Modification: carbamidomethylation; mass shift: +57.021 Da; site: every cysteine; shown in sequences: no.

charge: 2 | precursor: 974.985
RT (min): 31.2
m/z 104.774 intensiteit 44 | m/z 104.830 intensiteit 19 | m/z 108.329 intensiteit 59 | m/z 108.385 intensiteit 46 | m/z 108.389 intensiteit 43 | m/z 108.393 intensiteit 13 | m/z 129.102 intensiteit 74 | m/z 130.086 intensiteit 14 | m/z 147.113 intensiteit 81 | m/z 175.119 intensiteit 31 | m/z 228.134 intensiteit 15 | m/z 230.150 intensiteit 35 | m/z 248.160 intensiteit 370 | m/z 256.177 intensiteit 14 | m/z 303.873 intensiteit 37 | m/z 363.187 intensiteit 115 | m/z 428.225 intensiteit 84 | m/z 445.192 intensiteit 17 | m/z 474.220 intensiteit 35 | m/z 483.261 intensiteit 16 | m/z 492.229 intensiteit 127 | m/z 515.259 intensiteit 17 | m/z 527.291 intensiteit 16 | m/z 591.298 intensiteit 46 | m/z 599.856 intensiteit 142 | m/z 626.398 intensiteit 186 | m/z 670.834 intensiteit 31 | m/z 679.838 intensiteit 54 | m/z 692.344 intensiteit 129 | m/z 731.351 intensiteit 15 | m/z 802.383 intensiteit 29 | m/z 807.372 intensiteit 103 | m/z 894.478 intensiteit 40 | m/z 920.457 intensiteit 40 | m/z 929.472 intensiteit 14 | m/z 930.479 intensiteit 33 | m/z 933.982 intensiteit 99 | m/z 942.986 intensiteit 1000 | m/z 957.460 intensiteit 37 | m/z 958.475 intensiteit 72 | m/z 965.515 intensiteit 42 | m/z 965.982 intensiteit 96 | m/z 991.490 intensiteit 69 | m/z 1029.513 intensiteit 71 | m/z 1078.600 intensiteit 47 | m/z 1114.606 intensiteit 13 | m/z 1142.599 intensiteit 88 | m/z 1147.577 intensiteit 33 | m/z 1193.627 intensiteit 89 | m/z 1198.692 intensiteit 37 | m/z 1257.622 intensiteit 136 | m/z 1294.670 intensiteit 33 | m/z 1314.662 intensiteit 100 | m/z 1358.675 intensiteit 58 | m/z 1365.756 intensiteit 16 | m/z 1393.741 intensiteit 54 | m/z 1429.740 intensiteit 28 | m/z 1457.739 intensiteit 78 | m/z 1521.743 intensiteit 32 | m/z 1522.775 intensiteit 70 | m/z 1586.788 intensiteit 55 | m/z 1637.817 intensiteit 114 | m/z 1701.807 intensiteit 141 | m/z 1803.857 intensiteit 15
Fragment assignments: 147.113 [y1 +K] | 248.160 [y2 +T] | 363.187 [y3 +D] | 492.229 [y4 +E] | 591.298 [y5 +V] | 692.344 [y6 +T] | 807.372 [y7 +D] | 920.457 [y8 +I] | 991.490 [y9 +A] | 1147.577 [y11 +GV] | 1521.743 [y15] | 256.177 [b2 +VR] | 428.225 [b4 +GD] | 527.291 [b5 +V] | 731.351 [b7 +GM(ox)] | 802.383 [b8 +A] | 958.475 [b10 +GV] | 1029.513 [b11 +A] | 515.259 [b11²⁺] | 1142.599 [b12 +I] | 1257.622 [b13 +D] | 1358.675 [b14 +T] | 679.838 [b14²⁺] | 1457.739 [b15 +V] | 1586.788 [b16 +E] | 1701.807 [b17 +D] | 129.102 [y1-H2O] | 130.086 [y1-NH3] | 230.150 [y2-H2O] | 474.220 [y4-H2O] | 894.478 [b10-CH4SO] | 965.515 [b11-CH4SO] | 1078.600 [b12-CH4SO] | 1193.627 [b13-CH4SO] | 1294.670 [b14-CH4SO] | 670.834 [b14-H2O²⁺] | 1393.741 [b15-CH4SO] | 1522.775 [b16-CH4SO] | 1637.817 [b17-CH4SO] | 930.479 [a10] | 1114.606 [a12] | 1429.740 [a15] | 942.986 [parent-CH4SO²⁺] | 965.982 [parent-H2O²⁺] | 228.134 [int(AGV)] | 445.192 [int(DTVE)]
Best candidate: VRGDVGM(ox)AGVAIDTVEDTK
Estimated confidence: very strong
Other candidates: none in contention
Modifications: oxidation on M7 | Intensity explained: 81% | From protein: Methylmalonyl-CoA mutase, mitochondrial (MMUT, P22033) | Position in protein: 153-171 | Organism: Homo sapiens | Precursor neutral mass: 1947.955 Da | Order taken from the database: V1-R2, G3-D4, G6-M7, G9-V10

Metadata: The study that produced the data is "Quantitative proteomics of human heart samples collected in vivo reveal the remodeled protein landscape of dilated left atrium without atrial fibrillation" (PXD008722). Taxonomy: Homo sapiens. Sample details: material: right atrium biopsy; clinical group: mitral valve regurgitation; fraction: 7. The sample was digested using trypsin. Acquisition: HCD on Q Exactive.